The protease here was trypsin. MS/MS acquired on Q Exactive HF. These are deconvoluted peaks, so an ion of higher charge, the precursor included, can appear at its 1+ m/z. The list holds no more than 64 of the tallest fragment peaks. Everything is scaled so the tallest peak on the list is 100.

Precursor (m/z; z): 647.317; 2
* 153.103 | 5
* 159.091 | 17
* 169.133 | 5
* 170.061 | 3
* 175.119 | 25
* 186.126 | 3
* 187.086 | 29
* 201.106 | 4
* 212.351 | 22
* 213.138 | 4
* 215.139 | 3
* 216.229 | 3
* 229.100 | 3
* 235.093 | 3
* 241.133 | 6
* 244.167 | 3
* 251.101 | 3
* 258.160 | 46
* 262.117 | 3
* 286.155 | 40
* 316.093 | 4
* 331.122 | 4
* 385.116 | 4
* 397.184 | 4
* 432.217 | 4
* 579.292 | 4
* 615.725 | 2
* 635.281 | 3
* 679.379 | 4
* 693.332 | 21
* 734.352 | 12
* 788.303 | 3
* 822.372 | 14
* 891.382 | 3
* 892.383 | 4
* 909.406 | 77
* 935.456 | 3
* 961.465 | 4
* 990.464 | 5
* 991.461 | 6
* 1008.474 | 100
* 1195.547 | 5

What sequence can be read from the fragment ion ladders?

From precursor m/z 647.317 and charge 2+, the neutral mass comes to 1292.619 Da.

y series | from C-terminus | start H2O + H+ (19.018):
y1 175.119: +156.101 = R
y3 432.217: +257.098 = tentatively A + W, or E + Q, order unknown
y4 579.292: +147.075 = F
y5 693.332: +114.040 = N
y6 822.372: +129.040 = E
y7 909.406: +87.034 = S
y8 1008.474: +99.068 = V
From the last y ion up to MH+: 285.15 = tentatively E + R, or V + W, order unknown

b ions: N-terminus first, starting mass one proton (1.007):
b2 286.155: +285.148 = tentatively E + R, or V + W, order unknown
b(n) 990.464: +704.309 = an unassigned stretch
From the end of the b ladder to the whole peptide (MH+, less water): 285.15 = tentatively E + R, or V + W, order unknown

Joining the ladders at b 990.464 and y 432.217: 128.05 = Q
Joining the ladders at b 990.464 and y 175.119: 129.05 = E

The steps fix [285.148 Da]VSENFQER, where a mass stands for residues that they leave open.

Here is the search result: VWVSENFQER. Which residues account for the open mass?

285.148 Da is VW, whose residues add up to 285.148.
Whole peptide: calculated 1292.615 Da, measured 1292.619.

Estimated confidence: 99%
Peak annotations: y_8 at 1008.474, y_7 at 909.406, a_2 at 258.160, b_2 at 286.155, y_1 at 175.119, y_5 at 693.332, W immonium at 159.091, y_6 at 822.372, b_8 at 990.464, y_7-NH3 at 892.383, y_4 at 579.292, y_3 at 432.217, int. SEN at 331.122, int. NF at 262.117